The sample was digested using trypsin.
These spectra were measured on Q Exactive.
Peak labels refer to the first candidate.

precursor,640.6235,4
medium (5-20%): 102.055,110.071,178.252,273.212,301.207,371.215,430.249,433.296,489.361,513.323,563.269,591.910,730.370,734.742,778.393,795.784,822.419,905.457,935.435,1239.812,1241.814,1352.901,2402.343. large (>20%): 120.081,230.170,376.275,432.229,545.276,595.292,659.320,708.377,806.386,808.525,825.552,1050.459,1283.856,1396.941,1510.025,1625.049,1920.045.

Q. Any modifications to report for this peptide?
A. Yes. Reportable: a TMT 6/10/11-plex tag on the N-terminus, a TMT 6/10/11-plex tag on K11 and a TMT 6/10/11-plex tag on K16.

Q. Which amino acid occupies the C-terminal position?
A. Lysine, K.

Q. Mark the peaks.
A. 376.28 [y1 +K(tmt)], 825.55 [y5], 591.91 [y6++ +K(tmt)], 1283.86 [y7 +T], 1396.94 [y8 +I], 1510.03 [y9 +I], 1625.05 [y10 +D], 301.21 [b1 +(tmt)-A], 430.25 [b2 +E], 545.28 [b3 +D], 659.32 [b4 +N], 806.39 [b5 +F], 935.44 [b6 +E], 1050.46 [b7 +D], 808.53 [y5-NH3], 273.21 [a1], 778.39 [a5], 102.06 [immonium E], 120.08 [immonium F], 230.17 [cleaved tag]

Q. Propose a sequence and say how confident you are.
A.
- (tmt)-AEDNFEDIITK(tmt)PPVRK(tmt) (prob. 0.99)